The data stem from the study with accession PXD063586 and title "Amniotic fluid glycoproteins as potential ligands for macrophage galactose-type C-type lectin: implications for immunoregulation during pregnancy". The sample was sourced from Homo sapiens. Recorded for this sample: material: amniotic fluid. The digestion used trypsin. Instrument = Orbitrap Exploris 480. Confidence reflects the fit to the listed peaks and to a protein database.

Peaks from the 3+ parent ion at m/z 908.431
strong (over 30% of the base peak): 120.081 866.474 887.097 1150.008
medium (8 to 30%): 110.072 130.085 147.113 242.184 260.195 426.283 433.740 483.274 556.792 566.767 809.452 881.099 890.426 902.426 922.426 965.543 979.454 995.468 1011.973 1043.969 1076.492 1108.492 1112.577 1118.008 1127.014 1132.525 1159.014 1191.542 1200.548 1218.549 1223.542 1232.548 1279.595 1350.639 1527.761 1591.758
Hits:
1) (cam)-LVRPEVDVM(ox)C(cam)TAFHDNEETFLK | 65%
Observed mass: 2722.271 Da
Peaks accounted for: 110.072 -> imm H | 120.081 -> imm F | 130.085 -> y1-NH3 | 147.113 -> y1 | 242.184 -> a2 | 260.195 -> y2 | 426.283 -> b3 | 433.740 -> b7^2+ | 483.274 -> b8^2+ | 556.792 -> b9^2+ | 566.767 -> y9^2+ | 866.474 -> b7 | 887.097 -> p-CH4SO^3+ | 902.426 -> p-H2O^3+ | 922.426 -> b15^2+ | 965.543 -> b8 | 979.454 -> b16^2+ | 995.468 -> y8 | 1043.969 -> b17^2+ | 1108.492 -> b18^2+ | 1112.577 -> b9 | 1132.525 -> y9 | 1150.008 -> b19-H2O^2+ | 1159.014 -> b19^2+ | 1218.549 -> y20-H2O^2+ | 1223.542 -> b20-H2O^2+ | 1232.548 -> b20^2+ | 1279.595 -> y10 | 1350.639 -> y11 | 1527.761 -> b13-CH4SO | 1591.758 -> b13